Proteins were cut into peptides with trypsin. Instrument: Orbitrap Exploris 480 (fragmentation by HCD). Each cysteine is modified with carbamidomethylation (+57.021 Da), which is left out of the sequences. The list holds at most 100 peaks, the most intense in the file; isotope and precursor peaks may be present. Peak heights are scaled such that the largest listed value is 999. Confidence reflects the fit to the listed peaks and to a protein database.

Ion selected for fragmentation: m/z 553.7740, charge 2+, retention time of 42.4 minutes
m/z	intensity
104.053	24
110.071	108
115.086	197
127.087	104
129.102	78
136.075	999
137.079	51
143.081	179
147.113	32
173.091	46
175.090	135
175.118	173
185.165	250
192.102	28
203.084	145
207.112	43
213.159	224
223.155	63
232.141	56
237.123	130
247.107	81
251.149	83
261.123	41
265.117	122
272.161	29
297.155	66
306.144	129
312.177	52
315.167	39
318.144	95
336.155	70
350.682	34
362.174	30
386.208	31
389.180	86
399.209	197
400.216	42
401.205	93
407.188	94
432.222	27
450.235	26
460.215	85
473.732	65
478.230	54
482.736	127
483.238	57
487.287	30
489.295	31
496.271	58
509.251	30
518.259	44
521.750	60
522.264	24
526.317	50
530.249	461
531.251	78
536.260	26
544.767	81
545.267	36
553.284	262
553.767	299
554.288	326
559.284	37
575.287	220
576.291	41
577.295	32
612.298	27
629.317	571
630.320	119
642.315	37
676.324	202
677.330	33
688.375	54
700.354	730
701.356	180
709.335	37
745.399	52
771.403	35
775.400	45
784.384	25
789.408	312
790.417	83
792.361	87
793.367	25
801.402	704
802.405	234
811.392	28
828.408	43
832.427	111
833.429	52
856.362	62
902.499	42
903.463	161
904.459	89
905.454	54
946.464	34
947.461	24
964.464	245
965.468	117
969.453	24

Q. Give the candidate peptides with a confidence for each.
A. AAYTAVMSHR [0.99]

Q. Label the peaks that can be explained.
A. 136.075 = Imm-Y, 700.354 = y6, 801.402 = y7, 629.317 = y5, 530.249 = y4, 964.464 = y8, 802.405 = y7 isotope, 115.086 = a2, 399.209 = y3, 701.356 = y6 isotope, 143.081 = b2, 175.118 = y1, 237.123 = int. YT-CO, 306.144 = b3, 482.736 = y8++, 265.117 = int. YT, 630.320 = y5 isotope, 965.468 = y8 isotope, 110.071 = Imm-H, 318.144 = int. AYT-H2O, 407.188 = b4, 401.205 = y7++, 389.180 = b4-H2O, 460.215 = b5-H2O, 544.767 = p-H2O++, 247.107 = int. YT-H2O, 531.251 = y4 isotope, 336.155 = int. AYT, 473.732 = y8-H2O++, 483.238 = y8++ isotope, 478.230 = b5, 312.177 = y2, 137.079 = Imm-Y isotope, 173.091 = int. TA, 518.259 = y9++, 400.216 = y3 isotope, 559.284 = b6-H2O, 545.267 = p-H2O++ isotope, 350.682 = y6++, 509.251 = y9-H2O++, 272.161 = int. TAV, 450.235 = a5, 104.053 = Imm-M

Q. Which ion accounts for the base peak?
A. m/z 136.075 is identified as Imm-Y, representing the immonium ion of tyrosine.

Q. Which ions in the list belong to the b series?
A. b2, b3, b4 and b5.

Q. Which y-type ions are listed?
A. y1, y2, y3, y4, y5, y6, y7, y8 and y9.

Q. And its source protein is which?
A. Enolase (eno, Q1MH36, Rhizobium johnstonii), residues 356 to 365; the same sequence is also encoded elsewhere (other genes: 1).